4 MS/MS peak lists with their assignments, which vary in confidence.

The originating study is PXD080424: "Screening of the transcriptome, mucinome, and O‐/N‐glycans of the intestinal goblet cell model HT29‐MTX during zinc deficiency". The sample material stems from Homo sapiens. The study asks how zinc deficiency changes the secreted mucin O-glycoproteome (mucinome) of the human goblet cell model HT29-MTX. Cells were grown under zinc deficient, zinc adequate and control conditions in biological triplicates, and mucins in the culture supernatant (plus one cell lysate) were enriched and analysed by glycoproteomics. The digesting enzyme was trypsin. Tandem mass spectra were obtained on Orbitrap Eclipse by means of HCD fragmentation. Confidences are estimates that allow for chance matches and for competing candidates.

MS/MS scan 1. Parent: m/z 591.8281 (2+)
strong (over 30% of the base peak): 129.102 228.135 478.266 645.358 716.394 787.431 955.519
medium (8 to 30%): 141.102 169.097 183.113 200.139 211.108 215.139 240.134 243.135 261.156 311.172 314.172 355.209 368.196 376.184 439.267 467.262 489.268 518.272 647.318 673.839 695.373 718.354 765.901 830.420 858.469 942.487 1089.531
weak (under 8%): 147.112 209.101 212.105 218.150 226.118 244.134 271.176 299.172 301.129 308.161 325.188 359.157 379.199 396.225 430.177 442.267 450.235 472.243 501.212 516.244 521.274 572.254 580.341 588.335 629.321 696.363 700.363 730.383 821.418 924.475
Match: none found
Precursor neutral mass: 1181.642 Da

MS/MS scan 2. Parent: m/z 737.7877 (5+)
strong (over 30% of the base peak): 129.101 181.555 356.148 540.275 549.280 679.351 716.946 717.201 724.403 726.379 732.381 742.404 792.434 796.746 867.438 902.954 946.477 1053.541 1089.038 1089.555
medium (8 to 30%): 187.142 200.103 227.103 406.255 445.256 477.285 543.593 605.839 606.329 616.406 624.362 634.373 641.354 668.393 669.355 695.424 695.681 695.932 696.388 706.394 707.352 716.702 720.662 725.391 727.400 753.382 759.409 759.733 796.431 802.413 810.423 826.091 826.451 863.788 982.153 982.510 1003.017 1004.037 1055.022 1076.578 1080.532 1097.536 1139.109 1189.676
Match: QSKPVTTPEEIAQVATISAN(deam)GDKEIGNIISDAMKK
ID confidence: 0.80
Precursor neutral mass: 3683.902 Da
Peak labels:
129.101 → y1-H2O
200.103 → int. AQ
227.103 → int. PE
356.148 → int. PEE
406.255 → y3
477.285 → y4
540.275 → b10-H2O^2
549.280 → b10^2
641.354 → b6
679.351 → y6
724.403 → b7-H2O
725.391 → b7-NH3
726.379 → y21^3
742.404 → b7
759.409 → y22^3
792.434 → y7
867.438 → y16^2
902.954 → y17^2
946.477 → y18^2
1003.017 → y19^2
1053.541 → y20^2
1076.578 → y10
1080.532 → b10-NH3
1089.038 → y21^2
1097.536 → b10
1189.676 → y11

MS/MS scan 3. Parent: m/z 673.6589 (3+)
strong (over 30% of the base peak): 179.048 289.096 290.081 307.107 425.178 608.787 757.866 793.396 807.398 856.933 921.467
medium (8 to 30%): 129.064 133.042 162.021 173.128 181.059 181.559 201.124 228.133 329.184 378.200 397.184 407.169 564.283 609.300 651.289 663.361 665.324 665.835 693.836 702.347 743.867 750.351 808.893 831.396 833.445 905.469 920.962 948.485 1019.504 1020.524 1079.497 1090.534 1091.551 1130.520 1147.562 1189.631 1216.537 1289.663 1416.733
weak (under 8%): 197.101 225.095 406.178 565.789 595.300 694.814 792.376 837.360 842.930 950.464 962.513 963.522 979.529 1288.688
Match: AESHPEVSIEHLGQVVQC(cam)
ID confidence: 0.99
Intensity explained: 63%
From protein: Mucin-5AC (MUC5AC, P98088)
Precursor neutral mass: 2017.955 Da
Stretches of unproven order: A1-H4, P5-V7, S8-I9
Peak labels:
133.042 → Imm-C(cam)
173.128 → int. SI-CO
179.048 → y1
201.124 → int. SI
228.133 → int. QV
289.096 → y2-H2O
290.081 → y2-NH3
307.107 → y2
397.184 → a4
406.178 → y3
407.169 → b4-H2O
425.178 → b4
608.787 → b11^2
665.324 → b12^2
693.836 → b13^2
750.351 → b7
757.866 → b14^2
807.398 → b15^2
856.933 → b16^2
920.962 → b17^2
921.467 → b17^2+i
950.464 → b9
1079.497 → b10

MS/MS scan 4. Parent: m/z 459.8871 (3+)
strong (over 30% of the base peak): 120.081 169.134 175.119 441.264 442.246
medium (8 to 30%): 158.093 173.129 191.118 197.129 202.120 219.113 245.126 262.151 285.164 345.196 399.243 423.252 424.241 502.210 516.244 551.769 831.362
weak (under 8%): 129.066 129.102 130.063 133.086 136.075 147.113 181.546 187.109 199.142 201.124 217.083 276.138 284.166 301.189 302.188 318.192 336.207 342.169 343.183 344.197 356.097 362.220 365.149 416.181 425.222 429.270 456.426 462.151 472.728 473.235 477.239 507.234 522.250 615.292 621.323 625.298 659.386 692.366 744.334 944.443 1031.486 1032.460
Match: GAFASLSELHCDK
ID confidence: 0.99
Intensity explained: 23%
From protein: Hemoglobin fetal subunit beta (P02081)
Precursor neutral mass: 1376.639 Da
Stretches of unproven order: G1-A2, C11-D12
Peak labels:
120.081 → Imm-F
129.066 → b2
129.102 → y1-H2O
147.113 → y1
276.138 → b3
365.149 → y3
416.181 → y7^2
472.728 → y8^2
502.210 → y4
507.234 → y9-H2O^2
516.244 → y9^2
551.769 → y10^2
615.292 → y5
625.298 → y11^2
744.334 → y6
831.362 → y7
944.443 → y8
1031.486 → y9